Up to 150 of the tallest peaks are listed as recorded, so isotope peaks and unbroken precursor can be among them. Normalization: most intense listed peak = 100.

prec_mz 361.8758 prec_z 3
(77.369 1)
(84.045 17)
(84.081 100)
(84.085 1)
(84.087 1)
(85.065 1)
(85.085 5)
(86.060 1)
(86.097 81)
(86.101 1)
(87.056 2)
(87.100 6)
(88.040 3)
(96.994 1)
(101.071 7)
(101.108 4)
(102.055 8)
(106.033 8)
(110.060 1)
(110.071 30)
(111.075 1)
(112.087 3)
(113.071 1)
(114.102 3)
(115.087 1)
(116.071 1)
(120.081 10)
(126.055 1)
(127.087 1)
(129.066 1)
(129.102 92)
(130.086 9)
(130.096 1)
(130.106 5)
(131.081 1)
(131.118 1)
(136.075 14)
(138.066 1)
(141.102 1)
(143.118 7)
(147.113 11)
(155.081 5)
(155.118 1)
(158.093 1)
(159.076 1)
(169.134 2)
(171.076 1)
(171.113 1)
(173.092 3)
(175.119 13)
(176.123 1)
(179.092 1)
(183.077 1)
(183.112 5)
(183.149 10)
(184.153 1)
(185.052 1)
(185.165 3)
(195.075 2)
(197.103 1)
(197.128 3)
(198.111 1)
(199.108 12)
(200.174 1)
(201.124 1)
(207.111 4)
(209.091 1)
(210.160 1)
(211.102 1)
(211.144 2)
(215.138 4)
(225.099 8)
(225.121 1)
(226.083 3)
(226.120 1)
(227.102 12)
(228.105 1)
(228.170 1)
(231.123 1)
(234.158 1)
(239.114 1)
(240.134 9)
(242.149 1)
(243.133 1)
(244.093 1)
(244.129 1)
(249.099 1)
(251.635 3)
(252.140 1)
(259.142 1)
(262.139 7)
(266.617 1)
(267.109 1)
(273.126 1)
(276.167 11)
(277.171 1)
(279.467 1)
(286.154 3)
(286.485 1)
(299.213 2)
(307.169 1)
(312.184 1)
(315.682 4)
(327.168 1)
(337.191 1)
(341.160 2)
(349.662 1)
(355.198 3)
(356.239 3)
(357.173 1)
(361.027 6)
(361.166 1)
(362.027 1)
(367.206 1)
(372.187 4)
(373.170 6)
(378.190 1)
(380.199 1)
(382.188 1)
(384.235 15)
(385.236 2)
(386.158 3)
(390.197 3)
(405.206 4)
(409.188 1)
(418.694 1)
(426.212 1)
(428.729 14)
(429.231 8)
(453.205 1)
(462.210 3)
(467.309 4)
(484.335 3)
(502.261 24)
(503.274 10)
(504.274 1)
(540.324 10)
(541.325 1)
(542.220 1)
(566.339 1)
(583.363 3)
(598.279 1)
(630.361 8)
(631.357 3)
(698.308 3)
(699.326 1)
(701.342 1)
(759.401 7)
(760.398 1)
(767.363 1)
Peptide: KVPEKPETR
Confidence: probable
Not ruled out: none found
Molecular formula: C47H82N14O15
Error: -2.6 ppm
Matched intensity: 31%
Taxon: Homo sapiens
Observed mass: 1082.606 Da
Assignments:
  84.081 imm K-NH3
  502.261 y4
  84.045 imm E-H2O
  428.729 y7(2+)
  175.119 y1
  276.167 y2
  630.361 y5
  429.231 y7(2+) 13C
  102.055 imm E
  759.401 y6
  315.682 y5(2+)
  405.206 y3
  101.108 a1
  251.635 y4(2+)
  112.087 imm R-NH3
  286.154 y7(3+)
  211.144 b2-NH3
  228.170 b2
  158.093 y1-NH3
  760.398 y6 13C
  277.171 y2 13C
  210.160 b2-H2O
  380.199 y6(2+)
  176.123 y1 13C
  200.174 a2
  286.485 y7(3+) 13C
  307.169 y5-NH3(2+)
  259.142 y2-NH3

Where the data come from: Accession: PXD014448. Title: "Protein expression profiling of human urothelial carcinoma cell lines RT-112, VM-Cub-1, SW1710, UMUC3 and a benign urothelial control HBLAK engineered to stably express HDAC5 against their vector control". The sample derives from Homo sapiens. The sample: strain: RT-112; material: cultured cells; genotype: empty vector control; health: urothelial carcinoma; medium: DMEM GlutaMAX with 10% fetal calf serum. Proteins were subjected to digestion with trypsin. Peptides were fragmented with HCD and the spectra were recorded on Q Exactive.